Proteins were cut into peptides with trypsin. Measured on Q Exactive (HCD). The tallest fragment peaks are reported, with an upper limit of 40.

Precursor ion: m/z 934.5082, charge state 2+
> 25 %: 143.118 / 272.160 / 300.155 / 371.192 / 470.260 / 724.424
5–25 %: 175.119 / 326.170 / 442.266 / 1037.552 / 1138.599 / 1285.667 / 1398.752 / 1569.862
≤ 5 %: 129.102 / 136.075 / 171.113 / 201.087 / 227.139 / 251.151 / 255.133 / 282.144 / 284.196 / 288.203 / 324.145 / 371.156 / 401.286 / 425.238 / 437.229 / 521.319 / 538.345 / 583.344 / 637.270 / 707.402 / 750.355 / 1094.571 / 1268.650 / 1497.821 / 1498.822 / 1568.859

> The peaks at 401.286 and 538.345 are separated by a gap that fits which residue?
Gap of 137.059 observed, consistent with residue mass 137.059 for histidine (H).

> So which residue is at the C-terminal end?
R, that is, arginine.

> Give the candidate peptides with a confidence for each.
(+57.02)-LEAVIFTPTDWHLLR (confidence 0.90)

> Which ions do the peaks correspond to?
143.118 a1+ | 171.113 b1+ | 175.119 y1+ | 201.087 int EA | 251.151 int HL | 272.160 a2+ | 282.144 b2-H2O+ | 284.196 int AVI | 288.203 y2+ | 300.155 b2+ | 324.145 int WH | 371.192 b3+ | 401.286 y3+ | 437.229 int WHL | 442.266 a4+ | 470.260 b4+ | 521.319 y4-NH3+ | 538.345 y4+ | 583.344 b5+ | 637.270 int PTDWH | 707.402 y5-NH3+ | 724.424 y5+ | 750.355 int PTDWHL | 1037.552 y8+ | 1138.599 y9+ | 1268.650 y10-NH3+ | 1285.667 y10+ | 1398.752 y11+ | 1497.821 y12+ | 1498.822 y12+ isotope | 1568.859 y13+ | 1569.862 y13+ isotope

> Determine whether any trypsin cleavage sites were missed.
None present.

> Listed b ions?
b1, b2, b3, b4 and b5.